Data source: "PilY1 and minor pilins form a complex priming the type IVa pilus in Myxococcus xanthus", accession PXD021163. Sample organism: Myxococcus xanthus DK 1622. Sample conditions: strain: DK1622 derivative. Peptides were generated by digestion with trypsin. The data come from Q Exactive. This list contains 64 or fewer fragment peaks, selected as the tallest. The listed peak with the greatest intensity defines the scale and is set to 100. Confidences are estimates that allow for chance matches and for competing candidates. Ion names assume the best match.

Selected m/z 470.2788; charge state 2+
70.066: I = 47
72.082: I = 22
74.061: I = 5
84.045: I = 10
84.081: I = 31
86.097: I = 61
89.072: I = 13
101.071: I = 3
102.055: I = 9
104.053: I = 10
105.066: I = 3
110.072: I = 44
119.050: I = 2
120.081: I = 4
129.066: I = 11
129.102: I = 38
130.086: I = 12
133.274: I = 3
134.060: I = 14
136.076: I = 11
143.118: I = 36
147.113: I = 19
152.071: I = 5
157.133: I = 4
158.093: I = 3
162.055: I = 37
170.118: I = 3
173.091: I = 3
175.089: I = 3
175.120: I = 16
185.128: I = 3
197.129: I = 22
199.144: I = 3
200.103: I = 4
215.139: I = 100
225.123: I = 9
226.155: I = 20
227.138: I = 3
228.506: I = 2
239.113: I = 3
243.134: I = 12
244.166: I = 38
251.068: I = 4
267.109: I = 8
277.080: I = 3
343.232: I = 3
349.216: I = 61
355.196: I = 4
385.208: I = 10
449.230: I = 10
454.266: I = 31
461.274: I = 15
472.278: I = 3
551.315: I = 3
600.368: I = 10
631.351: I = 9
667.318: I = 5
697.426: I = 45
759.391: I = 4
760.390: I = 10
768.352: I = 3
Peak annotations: {"147.11": "y1+", "244.17": "y2+", "343.23": "y3+", "472.28": "y4+", "600.37": "y5+", "697.43": "y6+", "349.22": "y6++", "243.13": "b2+", "129.10": "y1-H2O+", "130.09": "y1-NH3+", "226.16": "y2-H2O+", "227.14": "y2-NH3+", "454.27": "y4-H2O+", "225.12": "b2-H2O+", "102.06": "a1+", "215.14": "a2+", "461.27": "precursor-H2O++", "197.13": "int VP", "355.20": "int PKE", "551.32": "int PKEVP", "70.07": "imm P", "72.08": "imm V", "84.05": "imm E-H2O", "84.08": "imm K-NH3", "86.10": "imm L/I"}
Call: EIPKEVPK (very high)
PTMs: none
Elemental formula: C43H74N10O13
Monoisotopic mass: 938.5437 Da
Precursor mass error: -0.7 ppm
Protein: TonB protein (MXAN_1449, Q1DCB7)
Residues: 94-101
Measured neutral mass: 938.543 Da
Stretches of unproven order: E1-I2